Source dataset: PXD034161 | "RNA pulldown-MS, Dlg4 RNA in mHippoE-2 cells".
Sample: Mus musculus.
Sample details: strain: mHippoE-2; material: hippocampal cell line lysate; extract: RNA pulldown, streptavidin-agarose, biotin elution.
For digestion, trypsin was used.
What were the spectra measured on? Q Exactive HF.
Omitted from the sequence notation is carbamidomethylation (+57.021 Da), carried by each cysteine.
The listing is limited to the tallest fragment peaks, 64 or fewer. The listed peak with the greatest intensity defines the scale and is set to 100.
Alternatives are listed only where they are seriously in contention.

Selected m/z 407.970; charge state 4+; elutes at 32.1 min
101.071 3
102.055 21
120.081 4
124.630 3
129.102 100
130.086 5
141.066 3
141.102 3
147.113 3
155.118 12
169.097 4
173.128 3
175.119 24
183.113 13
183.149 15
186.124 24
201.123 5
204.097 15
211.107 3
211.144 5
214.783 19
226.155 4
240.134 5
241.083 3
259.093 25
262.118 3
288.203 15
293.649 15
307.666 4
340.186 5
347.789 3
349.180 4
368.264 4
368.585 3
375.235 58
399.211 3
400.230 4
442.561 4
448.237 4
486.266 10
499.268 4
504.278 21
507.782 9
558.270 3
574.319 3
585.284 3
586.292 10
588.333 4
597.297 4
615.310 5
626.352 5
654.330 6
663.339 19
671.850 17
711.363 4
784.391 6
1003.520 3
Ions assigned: 101.071 (immonium Q); 102.055 (immonium E); 141.066 (b2-H2O); 175.119 (y1); 288.203 (y2); 307.666 (y5-H2O(2+)); 340.186 (internal-PLE); 375.235 (y3); 448.237 (y11(3+)); 486.266 (y4-H2O); 499.268 (b9(2+)); 504.278 (y4); 558.270 (y9-NH3(2+)); 615.310 (y5-NH3); 626.352 (b6); 663.339 (y11-NH3(2+)); 671.850 (y11(2+)); 711.363 (internal-PLEKEN); 1003.520 (y8)
Putative peptide: TGKPLEKENQESLR (confidence 99%)
Modified residues: none | Matched intensity: 39% | Backbone bonds with an ion: 7 of 13 | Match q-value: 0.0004 | Protein: Nestin (Nes, Q6P5H2) | Location: 827-840 | Measured neutral mass: 1627.851 Da